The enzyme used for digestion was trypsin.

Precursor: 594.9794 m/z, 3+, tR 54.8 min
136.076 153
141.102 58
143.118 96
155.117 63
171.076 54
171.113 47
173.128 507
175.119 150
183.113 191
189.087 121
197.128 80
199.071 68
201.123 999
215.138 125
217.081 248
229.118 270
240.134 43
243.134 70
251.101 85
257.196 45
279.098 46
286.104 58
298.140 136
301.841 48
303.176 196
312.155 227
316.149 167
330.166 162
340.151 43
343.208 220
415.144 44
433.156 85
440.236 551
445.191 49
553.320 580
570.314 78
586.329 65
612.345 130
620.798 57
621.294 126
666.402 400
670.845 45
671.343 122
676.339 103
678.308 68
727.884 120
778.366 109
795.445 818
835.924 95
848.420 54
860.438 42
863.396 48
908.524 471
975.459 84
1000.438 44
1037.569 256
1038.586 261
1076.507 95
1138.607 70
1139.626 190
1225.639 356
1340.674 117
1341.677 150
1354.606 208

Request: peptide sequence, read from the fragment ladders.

Precursor neutral mass is 1781.916 Da (m/z 594.9794, charge state 3+).

y ions, from the C-terminus, starting at water plus a proton (19.018):
y1 175.119: +156.101 = R
y2 303.176: +128.057 = Q
y3 440.236: +137.060 = H
y4 553.320: +113.084 = L/I
y5 666.402: +113.082 = L/I
y6 795.445: +129.043 = E
y7 908.524: +113.079 = L/I
y8 1037.569: +129.045 = E
y9 1138.607: +101.038 = T
y10 1225.639: +87.032 = S
y11 1340.674: +115.035 = D
From the end of the y ladder to the whole peptide (MH+): 442.25 = a gap of unknown composition

b ions, from the N-terminus, starting at a proton (1.007):
b2 201.123: +200.116 = a gap that may be L/I + S, or T + V (this step gives no order)
b3 330.166: +129.043 = E

Across the two ladders, b 330.166 to the complement of y 1340.674: 113.09 = L/I

Combined: (200.116 Da)ELDSTELELLHQR. These steps give only the mass of each gap. Each L may be isoleucine.

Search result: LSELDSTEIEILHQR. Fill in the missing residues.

Gap 200.116 -> LS (200.116)
Calculated mass 1781.916 Da; observed 1781.916 Da.

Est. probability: 99%
Ions assigned:
- 171.076: internal ST-18
- 173.128: a2
- 175.119: y1
- 183.113: b2-18
- 189.087: internal ST
- 199.071: internal SE-18
- 201.123: b2
- 215.138: internal EL-28
- 217.081: internal SE
- 229.118: internal LD
- 243.134: internal EL
- 298.140: internal LDS-18
- 303.176: y2
- 312.155: b3-18
- 316.149: internal LDS
- 330.166: b3
- 433.156: internal DSTE
- 440.236: y3
- 445.191: internal SELD
- 553.320: y4
- 666.402: y5
- 670.845: y11^2
- 795.445: y6
- 908.524: y7
- 1037.569: y8
- 1138.607: y9
- 1225.639: y10
- 1340.674: y11
- 1341.677: y11 M+1